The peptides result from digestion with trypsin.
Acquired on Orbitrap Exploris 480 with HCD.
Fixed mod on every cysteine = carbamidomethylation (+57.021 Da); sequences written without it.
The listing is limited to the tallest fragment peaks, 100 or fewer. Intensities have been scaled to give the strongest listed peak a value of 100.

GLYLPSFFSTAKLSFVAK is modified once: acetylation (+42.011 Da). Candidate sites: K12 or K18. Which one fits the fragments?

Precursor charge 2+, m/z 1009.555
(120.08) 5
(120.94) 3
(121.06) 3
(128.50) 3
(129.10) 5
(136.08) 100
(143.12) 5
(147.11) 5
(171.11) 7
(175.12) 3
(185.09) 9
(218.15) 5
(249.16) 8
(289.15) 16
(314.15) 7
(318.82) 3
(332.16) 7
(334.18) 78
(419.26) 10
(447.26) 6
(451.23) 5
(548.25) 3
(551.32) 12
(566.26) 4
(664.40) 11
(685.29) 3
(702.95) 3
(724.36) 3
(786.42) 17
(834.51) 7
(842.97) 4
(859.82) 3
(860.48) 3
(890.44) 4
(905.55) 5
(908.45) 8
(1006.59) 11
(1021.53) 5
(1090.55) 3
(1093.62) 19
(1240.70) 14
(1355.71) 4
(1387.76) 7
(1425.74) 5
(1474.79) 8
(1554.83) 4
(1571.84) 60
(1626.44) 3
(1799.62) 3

For y1 at 147.11, y5 at 551.32 and y6 at 664.40, K12 gives a match and placement on K18 gives none. GLYLPSFFSTAK(ac)LSFVAK, modified at K12.

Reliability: probable, 90%
Peak annotations:
- 147.11: y1 +K
- 218.15: y2 +A
- 551.32: y5 +SFV
- 664.40: y6 +L
- 834.51: y7 +K(ac)
- 905.55: y8 +A
- 1006.59: y9 +T
- 1093.62: y10 +S
- 1240.70: y11 +F
- 1387.76: y12 +F
- 1474.79: y13 +S
- 1571.84: y14 +P
- 786.42: y14²⁺
- 842.97: y15²⁺ +L
- 171.11: b2 +GL
- 334.18: b3 +Y
- 447.26: b4 +L
- 1554.83: b14
- 129.10: y1-H2O
- 143.12: a2
- 419.26: a4
- 185.09: PS internal
- 314.15: PSF-H2O internal
- 332.16: PSF internal
- 566.26: PSFFS internal
- 120.08: immonium F
- 136.08: immonium Y